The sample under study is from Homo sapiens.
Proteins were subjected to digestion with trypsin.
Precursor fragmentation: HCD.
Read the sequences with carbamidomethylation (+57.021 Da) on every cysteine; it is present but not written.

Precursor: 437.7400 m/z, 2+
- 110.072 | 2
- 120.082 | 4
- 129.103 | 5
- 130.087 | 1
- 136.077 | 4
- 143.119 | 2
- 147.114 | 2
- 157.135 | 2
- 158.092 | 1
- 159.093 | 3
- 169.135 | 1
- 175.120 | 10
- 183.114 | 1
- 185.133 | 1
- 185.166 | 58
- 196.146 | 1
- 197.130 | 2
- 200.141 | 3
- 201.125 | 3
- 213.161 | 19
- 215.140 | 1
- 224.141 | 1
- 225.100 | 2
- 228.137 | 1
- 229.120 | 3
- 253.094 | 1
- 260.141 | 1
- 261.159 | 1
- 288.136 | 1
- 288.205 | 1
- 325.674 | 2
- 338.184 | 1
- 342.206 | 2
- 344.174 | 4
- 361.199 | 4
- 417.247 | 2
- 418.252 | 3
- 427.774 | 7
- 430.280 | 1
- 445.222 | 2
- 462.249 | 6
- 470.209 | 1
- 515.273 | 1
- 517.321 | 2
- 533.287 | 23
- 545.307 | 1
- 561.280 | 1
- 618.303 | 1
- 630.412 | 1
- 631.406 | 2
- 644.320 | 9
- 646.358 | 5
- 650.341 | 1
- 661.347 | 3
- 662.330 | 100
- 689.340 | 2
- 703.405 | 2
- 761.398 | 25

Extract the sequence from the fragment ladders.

Precursor at m/z 437.7400 and 2+, hence neutral mass 873.465 Da.

y series (read from the C-terminus; start 19.018, water plus a proton):
y1 175.120: +156.102 = R
y2 361.199: +186.079 = W
y3 462.249: +101.050 = T
y4 533.287: +71.038 = A
y5 662.330: +129.043 = perhaps E
y6 761.398: +99.068 = V
Subtract the last y ion from the whole peptide (MH+): 113.07 = L/I

Reading from the N-terminal end, the b series starts at a proton (1.007):
b2 213.161: +212.154 = perhaps L/I + V (order unknown)
b3 342.206: +129.045 = perhaps E

That gives LV[129.045]ATWR; these steps do not settle the rest. L is written for L/I.

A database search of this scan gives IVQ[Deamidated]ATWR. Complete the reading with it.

Q[Deamidated] weighs 129.043, for the gap of 129.045.
Whole peptide: calculated 873.471 Da, measured 873.465.

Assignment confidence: 0.90
Annotated peaks: 175.120: y1, 361.199: y2, 462.249: y3, 533.287: y4, 662.330: y5, 761.398: y6, 213.161: b2, 342.206: b3, 158.092: y1-NH3, 344.174: y2-NH3, 445.222: y3-NH3, 515.273: y4-H2O, 644.320: y5-H2O, 185.166: a2, 201.125: internal VQ[Deamidated]-CO, 229.120: internal VQ[Deamidated], 260.141: internal TW-CO, 288.136: internal TW, 159.093: immonium W